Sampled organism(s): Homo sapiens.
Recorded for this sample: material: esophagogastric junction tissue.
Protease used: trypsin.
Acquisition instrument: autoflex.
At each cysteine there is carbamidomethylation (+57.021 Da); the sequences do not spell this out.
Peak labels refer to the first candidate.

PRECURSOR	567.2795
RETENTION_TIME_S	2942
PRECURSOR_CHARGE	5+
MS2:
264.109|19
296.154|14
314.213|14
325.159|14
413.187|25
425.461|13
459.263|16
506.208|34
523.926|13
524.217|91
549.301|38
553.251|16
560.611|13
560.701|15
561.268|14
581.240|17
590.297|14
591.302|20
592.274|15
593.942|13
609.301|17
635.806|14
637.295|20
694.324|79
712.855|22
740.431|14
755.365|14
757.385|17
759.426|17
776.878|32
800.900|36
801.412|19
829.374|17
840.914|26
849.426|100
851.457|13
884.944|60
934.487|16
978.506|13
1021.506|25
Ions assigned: 740.43 -> y6, 757.39 -> y12++, 800.90 -> y13++ +S, 849.43 -> y14++ +P, 884.94 -> y15++ +A, 590.30 -> y15+++, 934.49 -> y16++ +V, 1021.51 -> y18++ +SS, 524.22 -> b6, 637.30 -> b7 +L, 694.32 -> b8 +G, 851.46 -> y7-H2O, 840.91 -> y14-NH3++, 506.21 -> b6-H2O
Proposed sequence: GGHSGQLGPSSVAPSFRPEDELEHLTK
Reliability: high, 90%
Modified residues: none; Chemical formula: C122H190N36O42; Precursor error: -8.0 ppm; Explained intensity: 55%; Cleavages seen: 10 of 26; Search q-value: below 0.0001; Protein's organism: Homo sapiens; Order not fixed by the main ion series: G1-Q6, F16-E21, L22-K27